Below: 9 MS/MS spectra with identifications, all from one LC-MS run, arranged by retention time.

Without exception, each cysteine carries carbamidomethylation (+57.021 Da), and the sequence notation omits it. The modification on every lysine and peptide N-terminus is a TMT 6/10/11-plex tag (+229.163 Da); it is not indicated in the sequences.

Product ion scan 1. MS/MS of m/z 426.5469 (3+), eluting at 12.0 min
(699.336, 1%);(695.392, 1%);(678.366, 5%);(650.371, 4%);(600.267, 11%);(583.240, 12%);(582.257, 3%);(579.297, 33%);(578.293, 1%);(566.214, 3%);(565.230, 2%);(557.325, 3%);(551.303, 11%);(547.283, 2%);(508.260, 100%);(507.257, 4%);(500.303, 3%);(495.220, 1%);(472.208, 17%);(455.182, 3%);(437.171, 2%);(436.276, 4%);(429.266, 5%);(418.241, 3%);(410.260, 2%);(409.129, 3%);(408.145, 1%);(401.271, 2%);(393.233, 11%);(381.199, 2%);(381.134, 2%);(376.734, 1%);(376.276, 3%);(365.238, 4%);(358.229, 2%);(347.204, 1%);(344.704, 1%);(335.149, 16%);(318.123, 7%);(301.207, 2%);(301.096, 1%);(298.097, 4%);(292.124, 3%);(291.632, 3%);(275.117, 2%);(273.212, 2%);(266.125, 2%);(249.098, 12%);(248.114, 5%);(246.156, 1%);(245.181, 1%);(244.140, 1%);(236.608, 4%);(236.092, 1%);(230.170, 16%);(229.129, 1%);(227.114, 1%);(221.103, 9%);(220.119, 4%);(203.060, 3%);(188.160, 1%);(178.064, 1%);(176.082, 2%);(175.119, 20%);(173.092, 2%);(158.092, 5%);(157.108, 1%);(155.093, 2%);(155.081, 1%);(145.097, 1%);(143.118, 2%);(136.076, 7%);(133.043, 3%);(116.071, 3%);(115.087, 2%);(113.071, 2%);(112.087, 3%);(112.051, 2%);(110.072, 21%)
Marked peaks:
y1 175.119
y2 335.149
y3 472.208
y3^2 236.608
y4 600.267
y5 699.336
b1 393.233
b2 508.260
b3 579.297
b4 678.366
y1-18 157.108
y1-17 158.092
y2-17 318.123
y3-17 455.182
y4-18 582.257
y4-17 583.240
y4-17^2 292.124
a1 365.238
a3 551.303
a4 650.371
internal-QH 266.125
internal-HC 298.097
Imm-H 110.072
Imm-R-17 112.087
Imm-C(cam) 133.043
Imm-Y 136.076
whole tag 230.170
Proposed sequence: YDAVQHCR, confident, 99%
Precursor error: +0.3 ppm; Protein: Choline-phosphate cytidylyltransferase A (PCYT1A, P49585); Organism: Homo sapiens

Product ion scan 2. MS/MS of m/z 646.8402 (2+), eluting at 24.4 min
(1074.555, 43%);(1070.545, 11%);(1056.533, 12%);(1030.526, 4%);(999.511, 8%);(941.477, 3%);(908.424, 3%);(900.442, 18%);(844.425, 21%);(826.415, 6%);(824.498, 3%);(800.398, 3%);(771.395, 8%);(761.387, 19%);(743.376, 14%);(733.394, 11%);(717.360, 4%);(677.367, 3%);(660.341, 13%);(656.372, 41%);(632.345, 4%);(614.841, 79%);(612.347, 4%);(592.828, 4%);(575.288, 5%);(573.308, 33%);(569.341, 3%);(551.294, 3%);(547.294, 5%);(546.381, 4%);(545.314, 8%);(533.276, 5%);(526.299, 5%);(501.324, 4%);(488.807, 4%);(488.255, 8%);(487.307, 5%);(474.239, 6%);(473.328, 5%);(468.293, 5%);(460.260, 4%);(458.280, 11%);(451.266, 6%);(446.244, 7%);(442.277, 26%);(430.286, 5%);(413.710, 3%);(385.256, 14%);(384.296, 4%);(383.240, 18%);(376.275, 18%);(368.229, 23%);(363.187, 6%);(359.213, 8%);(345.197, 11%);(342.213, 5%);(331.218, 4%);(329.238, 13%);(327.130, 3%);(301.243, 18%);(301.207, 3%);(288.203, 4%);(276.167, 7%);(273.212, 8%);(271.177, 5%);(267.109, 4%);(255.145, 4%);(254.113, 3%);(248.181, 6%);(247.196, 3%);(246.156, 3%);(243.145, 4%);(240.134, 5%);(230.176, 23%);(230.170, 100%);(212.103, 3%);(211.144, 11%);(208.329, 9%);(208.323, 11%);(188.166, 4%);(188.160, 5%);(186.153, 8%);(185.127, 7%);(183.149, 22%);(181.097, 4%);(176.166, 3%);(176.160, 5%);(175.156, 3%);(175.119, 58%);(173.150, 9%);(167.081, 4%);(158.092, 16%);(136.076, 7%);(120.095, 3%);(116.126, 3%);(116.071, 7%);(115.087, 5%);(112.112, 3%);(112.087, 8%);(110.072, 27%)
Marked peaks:
y1 175.119
y2 288.203
y3 385.256
b1 329.238
b2 458.280
b3 573.308
b4 660.341
b5 761.387
b6 908.424
y1-17 158.092
y2-17 271.177
y3-17 368.229
y4-64 468.293
y5-64 569.341
y6-64 656.372
y7-64 771.395
y8-64 900.442
b5-18 743.376
b6-64 844.425
b7-64 941.477
a1 301.243
a2 430.286
a3 545.314
a4 632.345
a5 733.394
precursor-64^2 614.841
Imm-R-17 112.087
whole tag 230.170
Proposed sequence: VEDSTM[+15.9949]PIR, confident, 99%
Precursor error: +1.0 ppm; Protein: Heterochromatin protein 1-binding protein 3 (HP1BP3, Q5SSJ5); Organism: Homo sapiens

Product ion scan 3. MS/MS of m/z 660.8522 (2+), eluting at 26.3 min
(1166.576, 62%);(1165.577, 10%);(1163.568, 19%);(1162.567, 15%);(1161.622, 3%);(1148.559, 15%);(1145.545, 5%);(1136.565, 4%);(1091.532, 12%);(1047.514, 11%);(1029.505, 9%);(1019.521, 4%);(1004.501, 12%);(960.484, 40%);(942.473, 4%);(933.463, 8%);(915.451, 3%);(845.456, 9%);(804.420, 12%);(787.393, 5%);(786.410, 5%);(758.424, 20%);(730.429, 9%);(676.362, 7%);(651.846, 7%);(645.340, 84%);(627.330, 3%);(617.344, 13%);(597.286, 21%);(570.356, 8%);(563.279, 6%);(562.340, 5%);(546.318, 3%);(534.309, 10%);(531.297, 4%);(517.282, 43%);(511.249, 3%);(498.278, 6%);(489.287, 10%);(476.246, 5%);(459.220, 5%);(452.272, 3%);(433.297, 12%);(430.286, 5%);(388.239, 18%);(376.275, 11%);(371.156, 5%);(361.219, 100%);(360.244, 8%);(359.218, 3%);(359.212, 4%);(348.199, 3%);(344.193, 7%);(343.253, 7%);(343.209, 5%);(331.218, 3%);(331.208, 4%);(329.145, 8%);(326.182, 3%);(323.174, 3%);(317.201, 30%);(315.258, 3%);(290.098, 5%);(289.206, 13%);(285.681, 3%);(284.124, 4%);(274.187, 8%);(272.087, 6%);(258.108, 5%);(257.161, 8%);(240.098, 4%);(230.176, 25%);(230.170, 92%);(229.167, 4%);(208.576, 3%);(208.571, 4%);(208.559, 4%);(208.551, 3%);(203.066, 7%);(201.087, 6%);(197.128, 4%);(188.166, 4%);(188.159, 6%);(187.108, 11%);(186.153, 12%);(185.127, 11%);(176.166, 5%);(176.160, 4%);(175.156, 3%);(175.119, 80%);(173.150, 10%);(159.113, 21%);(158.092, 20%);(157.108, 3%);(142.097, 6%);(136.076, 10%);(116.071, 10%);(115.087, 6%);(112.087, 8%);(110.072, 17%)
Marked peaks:
y1 175.119
y2 274.187
y3 361.219
y4 476.246
y5 563.279
y6 676.362
y7 804.420
y8 933.463
y9 1004.501
b1 317.201
b2 388.239
b3 517.282
b4 645.340
b5 758.424
b6 845.456
b7 960.484
b8 1047.514
y1-18 157.108
y1-17 158.092
y2-17 257.161
y3-18 343.209
y3-17 344.193
y4-17 459.220
y7-18 786.410
y7-17 787.393
y8-18 915.451
b4-18 627.330
b7-18 942.473
b8-18 1029.505
a1 289.206
a2 360.244
a3 489.287
a4 617.344
a5 730.429
a8 1019.521
precursor-18^2 651.846
internal-SV-28 159.113
internal-SV 187.108
internal-AE 201.087
internal-SD 203.066
internal-EQ-18 240.098
internal-EQ 258.108
internal-SDS-18 272.087
internal-SDS 290.098
internal-AEQ 329.145
Imm-R-17 112.087
whole tag 230.170
Proposed sequence: SAEQISDSVR, confident, 99%
Precursor error: +1.1 ppm; Protein: Protein SCO2 homolog, mitochondrial (SCO2, O43819); Organism: Homo sapiens

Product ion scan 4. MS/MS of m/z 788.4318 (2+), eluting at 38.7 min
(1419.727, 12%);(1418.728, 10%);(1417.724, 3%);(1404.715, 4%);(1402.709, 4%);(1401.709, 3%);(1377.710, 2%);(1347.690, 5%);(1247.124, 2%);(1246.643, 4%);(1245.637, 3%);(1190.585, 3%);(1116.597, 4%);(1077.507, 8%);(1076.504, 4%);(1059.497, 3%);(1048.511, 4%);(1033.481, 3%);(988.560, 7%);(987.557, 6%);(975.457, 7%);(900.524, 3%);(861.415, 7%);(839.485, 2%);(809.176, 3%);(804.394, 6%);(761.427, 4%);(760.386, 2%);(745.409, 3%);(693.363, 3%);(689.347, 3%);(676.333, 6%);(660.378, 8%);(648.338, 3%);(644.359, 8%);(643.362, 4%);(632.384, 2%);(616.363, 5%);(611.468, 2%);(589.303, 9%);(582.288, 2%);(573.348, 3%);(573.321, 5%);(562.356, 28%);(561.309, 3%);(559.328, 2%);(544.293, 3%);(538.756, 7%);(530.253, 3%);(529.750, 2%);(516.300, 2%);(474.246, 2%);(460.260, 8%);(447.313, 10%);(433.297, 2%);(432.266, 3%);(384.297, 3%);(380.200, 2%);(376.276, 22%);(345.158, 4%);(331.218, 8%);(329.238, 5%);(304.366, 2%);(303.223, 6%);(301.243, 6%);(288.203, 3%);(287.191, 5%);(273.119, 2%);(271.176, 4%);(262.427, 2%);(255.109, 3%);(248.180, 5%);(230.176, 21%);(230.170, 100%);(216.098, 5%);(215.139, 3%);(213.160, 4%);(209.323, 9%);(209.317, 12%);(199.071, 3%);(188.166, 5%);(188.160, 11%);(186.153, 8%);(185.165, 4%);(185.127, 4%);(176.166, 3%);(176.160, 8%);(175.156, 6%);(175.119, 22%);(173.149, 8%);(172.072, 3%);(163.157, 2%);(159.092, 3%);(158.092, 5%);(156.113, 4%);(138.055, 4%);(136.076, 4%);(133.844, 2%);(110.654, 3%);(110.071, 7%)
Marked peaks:
y1 175.119
y2 288.203
y8 900.524
y9 987.557
y10 1116.597
y11 1245.637
b1 331.218
b2 460.260
b3 589.303
b4 676.333
b5 804.394
b6 861.415
b7 975.457
b8 1076.504
y1-17 158.092
y2-17 271.176
a1 303.223
a2 432.266
a3 561.309
a4 648.338
a8 1048.511
whole tag 230.170
y11 13C 1246.643
Proposed sequence: TEESQGNTLVIR, confident, 99%
Precursor error: +1.5 ppm; Protein: SH3 and multiple ankyrin repeat domains protein 2 (SHANK2, Q9UPX8); Organism: Homo sapiens

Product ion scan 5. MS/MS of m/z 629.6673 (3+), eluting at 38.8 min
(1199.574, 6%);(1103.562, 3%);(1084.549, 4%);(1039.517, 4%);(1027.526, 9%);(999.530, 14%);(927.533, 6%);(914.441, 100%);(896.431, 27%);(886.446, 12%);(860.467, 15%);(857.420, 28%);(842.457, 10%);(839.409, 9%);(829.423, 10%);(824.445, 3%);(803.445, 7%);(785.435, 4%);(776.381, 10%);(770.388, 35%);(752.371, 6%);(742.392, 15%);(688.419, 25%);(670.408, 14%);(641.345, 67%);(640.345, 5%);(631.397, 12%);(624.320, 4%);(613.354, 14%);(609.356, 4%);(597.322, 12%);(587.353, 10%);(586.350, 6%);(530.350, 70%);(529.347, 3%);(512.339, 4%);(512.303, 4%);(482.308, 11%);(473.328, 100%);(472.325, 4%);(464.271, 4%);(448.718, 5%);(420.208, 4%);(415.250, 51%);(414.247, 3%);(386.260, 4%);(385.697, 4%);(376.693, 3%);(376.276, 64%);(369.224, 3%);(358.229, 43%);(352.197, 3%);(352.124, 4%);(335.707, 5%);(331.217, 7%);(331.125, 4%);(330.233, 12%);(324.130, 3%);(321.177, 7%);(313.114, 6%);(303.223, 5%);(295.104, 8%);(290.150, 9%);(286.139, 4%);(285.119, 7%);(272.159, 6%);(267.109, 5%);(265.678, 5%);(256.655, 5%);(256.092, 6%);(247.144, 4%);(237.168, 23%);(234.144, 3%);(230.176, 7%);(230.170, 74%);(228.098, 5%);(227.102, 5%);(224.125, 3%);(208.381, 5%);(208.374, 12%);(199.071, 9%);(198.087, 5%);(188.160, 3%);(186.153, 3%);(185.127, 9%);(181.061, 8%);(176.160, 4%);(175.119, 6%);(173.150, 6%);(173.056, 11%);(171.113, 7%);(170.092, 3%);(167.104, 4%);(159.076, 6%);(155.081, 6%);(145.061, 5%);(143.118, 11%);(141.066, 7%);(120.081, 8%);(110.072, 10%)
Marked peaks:
y1 376.276
y2 473.328
y2^2 237.168
y3 530.350
y3^2 265.678
y4 631.397
y5 688.419
y6 803.445
y7 860.467
b1 358.229
b2 415.250
b3 512.303
b4 641.345
b5 770.388
b6 857.420
b7 914.441
b8 1027.526
b9 1084.549
b10 1199.574
y3-18 512.339
y5-18 670.408
y5-18^2 335.707
y6-18 785.435
y7-18 842.457
b4-17 624.320
b5-18 752.371
b6-18 839.409
b7-18 896.431
a1 330.233
a4 613.354
a5 742.392
a6 829.423
a7 886.446
a8 999.530
internal-GT-18 141.066
internal-GL-28 143.118
internal-SG 145.061
internal-GP 155.081
internal-GT 159.076
internal-GL 171.113
internal-GD 173.056
internal-PE 227.102
internal-LGD 286.139
internal-GDGT 331.125
whole tag 230.170
Proposed sequence: QGPEESGLGDGTGPK, confident, 99%
Precursor error: +0.7 ppm; Protein: Unconventional myosin-XVIIIa (MYO18A, Q92614); Organism: Homo sapiens

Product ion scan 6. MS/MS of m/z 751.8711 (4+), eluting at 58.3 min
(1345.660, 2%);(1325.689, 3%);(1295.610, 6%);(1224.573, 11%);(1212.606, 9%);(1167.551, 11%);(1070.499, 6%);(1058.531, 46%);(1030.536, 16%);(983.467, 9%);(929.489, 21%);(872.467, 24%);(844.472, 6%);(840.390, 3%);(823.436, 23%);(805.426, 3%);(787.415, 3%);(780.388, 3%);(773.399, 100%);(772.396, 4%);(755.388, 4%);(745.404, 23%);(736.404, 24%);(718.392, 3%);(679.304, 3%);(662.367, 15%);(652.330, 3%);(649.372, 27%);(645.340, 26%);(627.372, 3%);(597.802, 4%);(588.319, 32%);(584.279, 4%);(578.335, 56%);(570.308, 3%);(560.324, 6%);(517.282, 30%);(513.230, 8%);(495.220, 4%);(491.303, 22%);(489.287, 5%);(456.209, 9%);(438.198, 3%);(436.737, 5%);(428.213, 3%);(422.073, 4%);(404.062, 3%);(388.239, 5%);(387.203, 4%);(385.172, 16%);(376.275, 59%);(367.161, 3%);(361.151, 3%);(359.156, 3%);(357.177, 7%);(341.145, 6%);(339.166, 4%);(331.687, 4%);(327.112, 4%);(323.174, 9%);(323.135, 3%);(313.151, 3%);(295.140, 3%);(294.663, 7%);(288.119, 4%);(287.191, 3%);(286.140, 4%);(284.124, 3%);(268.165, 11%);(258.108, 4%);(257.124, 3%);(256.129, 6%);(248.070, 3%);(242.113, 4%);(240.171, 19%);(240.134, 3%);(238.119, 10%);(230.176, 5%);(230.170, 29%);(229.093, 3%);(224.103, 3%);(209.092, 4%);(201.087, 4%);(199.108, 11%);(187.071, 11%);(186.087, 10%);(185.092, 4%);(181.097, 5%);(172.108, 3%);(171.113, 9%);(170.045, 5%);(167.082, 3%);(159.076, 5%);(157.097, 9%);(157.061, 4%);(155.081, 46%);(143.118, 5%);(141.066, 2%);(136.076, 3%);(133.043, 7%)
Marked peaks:
y1 376.275
y2 491.303
y3 578.335
y4 649.372
y5 736.404
y6 823.436
y7 983.467
y8 1070.499
y9 1167.551
y9^2 584.279
y10 1224.573
y11 1295.610
y15^2 840.390
b1 287.191
b2 388.239
b3 517.282
b4 588.319
b5 645.340
b6 773.399
b7 872.467
b8 929.489
b9 1058.531
b11 1212.606
b12 1325.689
y3-18 560.324
y5-18 718.392
y6-18 805.426
b4-18 570.308
b6-18 755.388
a3 489.287
a6 745.404
a7 844.472
a9 1030.536
internal-TG-18 141.066
internal-GI-28 143.118
internal-PG 155.081
internal-VG 157.097
internal-TG 159.076
internal-PS-18 167.082
internal-GI 171.113
internal-PT-18 181.097
internal-PS 185.092
internal-GQ 186.087
internal-GE 187.071
internal-PT 199.108
internal-EA 201.087
internal-GPS-18 224.103
internal-PTG-18 238.119
internal-GPS 242.113
internal-SC 248.070
internal-PTG 256.129
internal-AGQ 257.124
internal-EAG 258.108
internal-PGI 268.165
internal-GEP 284.124
internal-VGE 286.140
internal-TGE 288.119
internal-AGPS 313.151
internal-GEPG 341.145
internal-TEAG 359.156
internal-PTGE 385.172
internal-PTGEA 456.209
internal-PTGEAG 513.230
Imm-C(cam) 133.043
whole tag 230.170
Proposed sequence: GTEAGQVGEPGIPTGEAGPSCSSASDK, confident, 99%
Precursor error: +1.9 ppm; Protein: Protein phosphatase 1G (PPM1G, O15355); Organism: Homo sapiens

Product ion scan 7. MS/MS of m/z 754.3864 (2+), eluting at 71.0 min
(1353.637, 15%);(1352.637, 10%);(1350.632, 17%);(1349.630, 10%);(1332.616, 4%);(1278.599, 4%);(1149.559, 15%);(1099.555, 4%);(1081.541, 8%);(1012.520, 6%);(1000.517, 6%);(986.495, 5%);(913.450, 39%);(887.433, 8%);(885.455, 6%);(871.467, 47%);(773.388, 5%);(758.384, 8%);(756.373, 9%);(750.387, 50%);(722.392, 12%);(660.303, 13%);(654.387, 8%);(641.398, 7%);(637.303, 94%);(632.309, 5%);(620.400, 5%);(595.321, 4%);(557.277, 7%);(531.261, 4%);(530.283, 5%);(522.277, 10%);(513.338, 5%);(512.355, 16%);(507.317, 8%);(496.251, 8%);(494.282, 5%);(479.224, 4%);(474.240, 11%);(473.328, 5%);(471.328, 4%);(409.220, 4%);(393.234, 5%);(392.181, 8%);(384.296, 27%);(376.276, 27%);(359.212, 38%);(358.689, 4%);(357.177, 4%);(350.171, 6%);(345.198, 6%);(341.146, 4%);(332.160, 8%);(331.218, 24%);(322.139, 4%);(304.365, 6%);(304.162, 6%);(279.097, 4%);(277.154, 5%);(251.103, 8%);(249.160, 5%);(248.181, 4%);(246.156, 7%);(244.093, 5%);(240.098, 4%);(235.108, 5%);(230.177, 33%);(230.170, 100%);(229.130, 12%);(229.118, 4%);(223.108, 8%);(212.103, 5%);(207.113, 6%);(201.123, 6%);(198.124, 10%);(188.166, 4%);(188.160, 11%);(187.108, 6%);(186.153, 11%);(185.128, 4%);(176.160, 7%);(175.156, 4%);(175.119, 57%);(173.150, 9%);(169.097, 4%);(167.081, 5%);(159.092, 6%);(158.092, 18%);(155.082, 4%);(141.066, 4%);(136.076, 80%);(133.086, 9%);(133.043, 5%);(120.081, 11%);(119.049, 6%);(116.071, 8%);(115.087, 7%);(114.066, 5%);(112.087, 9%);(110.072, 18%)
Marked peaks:
y1 175.119
y2 246.156
y3 409.220
y4 496.251
y5 595.321
y6 758.384
y7 871.467
y8 986.495
y9 1149.559
b1 359.212
b2 522.277
b3 637.303
b4 750.387
b5 913.450
b6 1012.520
b7 1099.555
y1-17 158.092
y2-17 229.130
y4-17 479.224
b7-18 1081.541
a1 331.218
a2 494.282
a4 722.392
a5 885.455
internal-VS-18 169.097
internal-VS 187.108
internal-DI-28 201.123
internal-YA-28 207.113
internal-SY-28 223.108
internal-DI 229.118
internal-YA 235.108
internal-IY-28 249.160
internal-SY 251.103
internal-IY 277.154
internal-YD 279.097
internal-SYA 322.139
internal-YVS-18 332.160
internal-YVS 350.171
internal-YDI 392.181
Imm-R-17 112.087
Imm-Y 136.076
whole tag 230.170
Proposed sequence: EYDIYVSYAR, confident, 99%
Precursor error: +1.7 ppm; Protein: Interleukin-1 receptor accessory protein (IL1RAP, Q9NPH3); Organism: Homo sapiens
Probably mixed in: EDGELNLMK (2+), giving y1 376.276, b2 474.240, y2 507.317, b3 531.261, y3 620.400, b4 660.303, b5 773.388, b6 887.433, b7 1000.517

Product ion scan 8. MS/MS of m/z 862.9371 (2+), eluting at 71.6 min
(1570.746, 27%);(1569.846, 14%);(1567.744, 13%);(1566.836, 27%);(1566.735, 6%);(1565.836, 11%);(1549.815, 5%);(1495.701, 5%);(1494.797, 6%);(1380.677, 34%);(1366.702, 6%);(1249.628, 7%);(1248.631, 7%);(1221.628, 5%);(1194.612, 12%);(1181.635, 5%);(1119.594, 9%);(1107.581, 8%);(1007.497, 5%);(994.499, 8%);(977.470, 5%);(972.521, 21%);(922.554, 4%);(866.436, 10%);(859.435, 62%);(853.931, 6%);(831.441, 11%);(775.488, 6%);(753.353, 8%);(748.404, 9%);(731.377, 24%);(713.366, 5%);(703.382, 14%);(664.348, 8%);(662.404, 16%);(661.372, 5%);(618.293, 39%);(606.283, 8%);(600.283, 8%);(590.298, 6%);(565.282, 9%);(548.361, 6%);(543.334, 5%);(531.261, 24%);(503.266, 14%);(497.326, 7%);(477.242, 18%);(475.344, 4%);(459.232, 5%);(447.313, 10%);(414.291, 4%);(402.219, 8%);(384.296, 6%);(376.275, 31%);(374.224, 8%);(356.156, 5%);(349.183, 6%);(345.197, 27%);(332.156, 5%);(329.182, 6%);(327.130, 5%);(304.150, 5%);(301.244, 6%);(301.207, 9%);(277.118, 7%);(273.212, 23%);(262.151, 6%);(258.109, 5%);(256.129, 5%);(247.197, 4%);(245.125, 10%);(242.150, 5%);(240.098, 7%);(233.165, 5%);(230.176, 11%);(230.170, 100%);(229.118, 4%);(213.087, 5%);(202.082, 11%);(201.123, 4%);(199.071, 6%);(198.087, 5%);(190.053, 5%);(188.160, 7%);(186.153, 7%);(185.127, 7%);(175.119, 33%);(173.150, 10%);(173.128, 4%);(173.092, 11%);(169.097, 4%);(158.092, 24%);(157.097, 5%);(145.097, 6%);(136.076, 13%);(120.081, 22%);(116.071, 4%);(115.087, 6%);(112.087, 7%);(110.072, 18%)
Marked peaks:
y1 175.119
y2 262.151
y3 349.183
y4 477.242
y5 606.283
y6 753.353
y7 866.436
y8 994.499
y9 1107.581
y10 1194.612
y12 1380.677
b1 345.197
b2 402.219
b3 531.261
b4 618.293
b5 731.377
b6 859.435
b7 972.521
b8 1119.594
b9 1248.631
y1-17 158.092
y2-17 245.125
y3-17 332.156
y4-18 459.232
y8-17 977.470
b4-18 600.283
b5-18 713.366
a2 374.224
a3 503.266
a4 590.298
a5 703.382
a6 831.441
precursor-18^2 853.931
internal-SL-28 173.128
internal-SL 201.123
internal-EQ-18 240.098
internal-LQ 242.150
internal-EQ 258.109
internal-FE 277.118
internal-SLQ 329.182
Imm-R-17 112.087
Imm-F 120.081
whole tag 230.170
b9 13C 1249.628
Proposed sequence: DGESLQLFEQSSR, confident, 99%
Precursor error: +1.0 ppm; Protein: Phenylalanine--tRNA ligase, mitochondrial (FARS2, O95363); Organism: Homo sapiens

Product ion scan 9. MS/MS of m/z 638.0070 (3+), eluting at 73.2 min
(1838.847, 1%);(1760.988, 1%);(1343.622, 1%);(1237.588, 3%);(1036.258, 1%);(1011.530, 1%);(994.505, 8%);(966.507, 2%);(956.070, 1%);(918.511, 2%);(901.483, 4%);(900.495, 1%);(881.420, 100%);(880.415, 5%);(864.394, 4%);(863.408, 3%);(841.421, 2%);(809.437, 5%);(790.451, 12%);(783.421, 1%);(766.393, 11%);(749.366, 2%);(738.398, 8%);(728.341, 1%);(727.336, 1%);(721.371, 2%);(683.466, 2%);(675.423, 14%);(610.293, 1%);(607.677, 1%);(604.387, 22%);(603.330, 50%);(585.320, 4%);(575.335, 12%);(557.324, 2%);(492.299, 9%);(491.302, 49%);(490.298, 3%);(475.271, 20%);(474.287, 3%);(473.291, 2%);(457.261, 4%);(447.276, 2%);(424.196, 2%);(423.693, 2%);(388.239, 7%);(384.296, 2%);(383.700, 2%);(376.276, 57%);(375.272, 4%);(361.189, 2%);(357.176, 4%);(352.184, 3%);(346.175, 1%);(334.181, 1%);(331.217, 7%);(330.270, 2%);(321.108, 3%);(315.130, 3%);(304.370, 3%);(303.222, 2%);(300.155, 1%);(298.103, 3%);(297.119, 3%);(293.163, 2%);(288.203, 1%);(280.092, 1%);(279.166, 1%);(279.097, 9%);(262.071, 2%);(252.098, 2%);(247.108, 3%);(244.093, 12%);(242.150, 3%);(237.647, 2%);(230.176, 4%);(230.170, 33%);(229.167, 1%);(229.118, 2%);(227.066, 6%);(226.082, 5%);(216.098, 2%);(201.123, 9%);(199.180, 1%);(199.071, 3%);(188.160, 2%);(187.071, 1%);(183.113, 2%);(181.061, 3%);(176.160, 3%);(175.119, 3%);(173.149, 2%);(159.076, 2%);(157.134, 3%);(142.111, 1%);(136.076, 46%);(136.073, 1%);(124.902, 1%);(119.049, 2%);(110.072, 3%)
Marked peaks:
y1 376.276
y2 491.302
y3 604.387
y4 675.423
y5 790.451
y6 918.511
b1 331.217
b2 388.239
b3 475.271
b4 603.330
b5 766.393
b6 881.420
b7 994.505
b9 1237.588
y2-18 473.291
y6-18 900.495
y6-17 901.483
b3-18 457.261
b4-18 585.320
b5-17 749.366
b6-18 863.408
b6-17 864.394
a1 303.222
a3 447.276
a4 575.335
a5 738.398
a7 966.507
internal-DA-28 159.076
internal-DA 187.071
internal-DI-28 201.123
internal-SQ 216.098
internal-DI 229.118
internal-IQ 242.150
internal-QD 244.093
internal-YD 279.097
internal-DAI 300.155
internal-QDA 315.130
internal-DIQ 357.176
Imm-Y 136.076
whole tag 230.170
Proposed sequence: TGSQYDIQDAIDK, confident, 99%
Precursor error: +0.0 ppm; Protein: Desmoplakin (DSP, P15924); Organism: Homo sapiens

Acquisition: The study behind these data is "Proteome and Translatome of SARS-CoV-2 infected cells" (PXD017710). The sample is from Homo sapiens. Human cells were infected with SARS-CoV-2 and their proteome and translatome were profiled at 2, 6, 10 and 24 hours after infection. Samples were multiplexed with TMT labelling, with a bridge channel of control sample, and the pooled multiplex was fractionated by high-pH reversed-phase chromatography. The sample: run type: fraction series; material: cells; fraction: 2. Digestion protease: trypsin. Acquisition: HCD on Q Exactive HF.